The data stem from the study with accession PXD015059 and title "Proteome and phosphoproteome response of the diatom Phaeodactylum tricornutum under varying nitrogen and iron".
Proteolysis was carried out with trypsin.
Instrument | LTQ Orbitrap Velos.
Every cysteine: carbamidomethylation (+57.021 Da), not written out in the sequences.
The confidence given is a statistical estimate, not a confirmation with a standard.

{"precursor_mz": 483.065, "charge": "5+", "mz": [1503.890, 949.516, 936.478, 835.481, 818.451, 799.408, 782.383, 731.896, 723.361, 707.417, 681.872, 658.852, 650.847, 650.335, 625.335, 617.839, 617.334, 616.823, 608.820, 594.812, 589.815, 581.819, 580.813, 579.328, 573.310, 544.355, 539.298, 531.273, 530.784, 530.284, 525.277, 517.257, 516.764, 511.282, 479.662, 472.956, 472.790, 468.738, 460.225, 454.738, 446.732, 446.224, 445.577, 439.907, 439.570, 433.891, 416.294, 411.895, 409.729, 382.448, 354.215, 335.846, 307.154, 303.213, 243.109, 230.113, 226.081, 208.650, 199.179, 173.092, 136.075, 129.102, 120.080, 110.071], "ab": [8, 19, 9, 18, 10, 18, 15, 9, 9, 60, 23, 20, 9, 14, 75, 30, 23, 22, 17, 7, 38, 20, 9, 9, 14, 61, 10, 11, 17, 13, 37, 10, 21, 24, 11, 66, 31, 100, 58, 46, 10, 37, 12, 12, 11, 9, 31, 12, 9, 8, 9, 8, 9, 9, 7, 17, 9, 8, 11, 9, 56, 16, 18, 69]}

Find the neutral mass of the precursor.
Applying (m/z − 1.00728) × 5 yields 2410.289 Da.

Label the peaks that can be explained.
303.213 is y2 +RK, 416.294 is y3 +L, 208.650 is y3++, 544.355 is y4 +Q, 707.417 is y5 +Y, 354.215 is y5++, 835.481 is y6 +Q, 949.516 is y7 +N, 539.298 is y8++ +Q, 589.815 is y9++ +T, 625.335 is y10++ +A, 681.872 is y11++ +L, 799.408 is b7, 936.478 is b8 +H, 468.738 is b8++, 525.277 is b9++ +I, 581.819 is b10++ +L, 617.334 is b11++ +A, 411.895 is b11+++, 445.577 is b12+++ +T, 731.896 is b13++ +Q, 129.102 is y1-H2O, 818.451 is y6-NH3, 409.729 is y6-NH3++, 530.784 is y8-NH3++, 580.813 is y9-H2O++, 616.823 is y10-NH3++, 782.383 is b7-NH3, 460.225 is b8-NH3++, 516.764 is b9-NH3++, 573.310 is b10-NH3++, 608.820 is b11-NH3++, 658.852 is b12-H2O++, 479.662 is precursor-NH3^5, 173.092 is internal-AT, 230.113 is internal-TQ, 243.109 is internal-QN, 110.071 is immonium H, 120.080 is immonium F, 136.075 is immonium Y, 617.839 is b11++ 13C

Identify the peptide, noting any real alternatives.
- KDGTHFLHILATQNQYQLRK (firm, 99%)